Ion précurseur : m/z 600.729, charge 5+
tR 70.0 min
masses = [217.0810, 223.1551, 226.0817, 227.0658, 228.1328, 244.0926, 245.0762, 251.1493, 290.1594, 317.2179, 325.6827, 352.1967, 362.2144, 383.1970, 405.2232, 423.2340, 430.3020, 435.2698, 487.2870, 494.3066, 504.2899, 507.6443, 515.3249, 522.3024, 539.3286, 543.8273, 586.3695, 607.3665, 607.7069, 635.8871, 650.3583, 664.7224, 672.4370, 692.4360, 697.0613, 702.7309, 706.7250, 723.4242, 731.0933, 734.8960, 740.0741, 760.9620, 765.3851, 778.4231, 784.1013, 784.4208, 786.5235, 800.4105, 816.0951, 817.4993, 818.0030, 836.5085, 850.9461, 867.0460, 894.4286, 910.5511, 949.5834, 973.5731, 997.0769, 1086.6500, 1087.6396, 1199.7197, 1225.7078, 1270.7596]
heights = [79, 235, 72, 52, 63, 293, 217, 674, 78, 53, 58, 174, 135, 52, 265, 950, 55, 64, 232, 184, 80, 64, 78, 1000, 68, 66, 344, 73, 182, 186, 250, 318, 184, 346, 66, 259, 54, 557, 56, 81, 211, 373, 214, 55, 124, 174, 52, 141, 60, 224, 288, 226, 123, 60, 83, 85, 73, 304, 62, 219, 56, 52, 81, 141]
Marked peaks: 515.3249 -> y4, 586.3695 -> y5 +A, 723.4242 -> y6 +H, 362.2144 -> y6(2+), 836.5085 -> y7 +L, 973.5731 -> y8 +H, 487.2870 -> y8(2+), 1086.6500 -> y9 +I, 543.8273 -> y9(2+), 1199.7197 -> y10 +I, 1270.7596 -> y11 +A, 635.8871 -> y11(2+), 692.4360 -> y12(2+) +L, 760.9620 -> y13(2+) +H, 507.6443 -> y13(3+), 817.4993 -> y14(2+) +L, 867.0460 -> y15(2+) +V, 910.5511 -> y16(2+) +S, 607.3665 -> y16(3+), 664.7224 -> y18(3+) +GD, 702.7309 -> y19(3+) +N, 784.1013 -> y21(3+) +DE, 251.1493 -> b2 +HL, 352.1967 -> b3 +T, 423.2340 -> b4 +A, 522.3024 -> b5 +V, 650.3583 -> b6 +Q, 325.6827 -> b6(2+), 765.3851 -> b7 +D, 383.1970 -> b7(2+), 894.4286 -> b8 +E, 405.2232 -> b4-H2O, 504.2899 -> b5-H2O, 223.1551 -> a2, 494.3066 -> a5, 217.0810 -> int DE-CO, 227.0658 -> int DE-H2O, 228.1328 -> int VQ, 244.0926 -> int QD, 245.0762 -> int DE, 435.2698 -> int LHLA, 818.0030 -> y14(2+) isotope
Interpretation: HLTAVQDENGDSVLHLAIIHLHAQLVR
Match probability: 99%
Alternatives: none found
Modifications: none
Formula: C132H215N41O39
Calculated mass: 2998.6101 Da
Share of listed intensity explained: 83%
Bonds covered: 21 of 26
Protein's organism: Mus musculus
Precursor neutral mass: 2998.609 Da

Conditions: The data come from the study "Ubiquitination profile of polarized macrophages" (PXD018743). Biological source: Mus musculus. Conditions of this sample: material: macrophages; treatment: lipopolysaccharide; extract: K-ε-GG ubiquitin remnant peptide enrichment. For digestion, trypsin was used. Setup: Q Exactive, HCD.